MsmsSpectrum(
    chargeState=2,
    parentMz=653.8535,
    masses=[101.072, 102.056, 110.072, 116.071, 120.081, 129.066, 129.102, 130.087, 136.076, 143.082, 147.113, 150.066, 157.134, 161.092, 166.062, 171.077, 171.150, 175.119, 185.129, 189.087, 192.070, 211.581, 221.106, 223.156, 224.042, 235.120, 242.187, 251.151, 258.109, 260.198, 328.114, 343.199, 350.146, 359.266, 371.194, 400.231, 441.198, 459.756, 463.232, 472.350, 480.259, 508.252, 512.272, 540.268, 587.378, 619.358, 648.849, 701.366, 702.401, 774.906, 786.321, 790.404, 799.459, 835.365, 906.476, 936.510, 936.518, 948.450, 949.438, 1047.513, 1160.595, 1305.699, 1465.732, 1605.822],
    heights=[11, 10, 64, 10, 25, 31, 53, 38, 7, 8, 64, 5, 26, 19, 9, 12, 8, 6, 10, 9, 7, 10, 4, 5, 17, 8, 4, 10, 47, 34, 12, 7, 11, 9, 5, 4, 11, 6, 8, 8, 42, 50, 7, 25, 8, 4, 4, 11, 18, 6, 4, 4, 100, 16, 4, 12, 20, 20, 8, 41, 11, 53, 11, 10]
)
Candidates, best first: {"GAEIHPN[Deamidated]DIVIK": "99%"}
Formula: C58H95N15O19 | Precursor mass error: -0.3 ppm | Source protein: (R,R)-butanediol dehydrogenase (bdhA, O34788) | Organism: Bacillus subtilis | Neutral mass: 1305.692 Da
Peak labels: {"y7": 799.459, "y1": 147.113, "immonium H": 110.072, "y1-18": 129.102, "b5": 508.252, "b3": 258.109, "a5": 480.259, "b10": 1047.513, "y1-17": 130.087, "y2": 260.198, "b2": 129.066, "int PN[Deamidated]DIV": 540.268, "y8": 936.518, "b9": 948.450, "y6": 702.401, "b8": 835.365, "int PN[Deamidated]D": 328.114, "int PN[Deamidated]DI": 441.198, "int HPN[Deamidated]": 350.146, "a2": 101.072, "b11": 1160.595, "int IH": 251.151, "immonium E": 102.056, "y3": 359.266, "int HP": 235.120, "int IHPN[Deamidated]": 463.232, "y5": 587.378, "y4": 472.350, "a4": 343.199, "y8-18^2": 459.756, "int IH-28": 223.156, "b4": 371.194, "y2-18": 242.187, "y7^2": 400.231}

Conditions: Sample organism: Bacillus subtilis subsp. subtilis str. 168. Recorded for this sample: strain: 168. The protease used was trypsin. Acquisition was done on Q Exactive.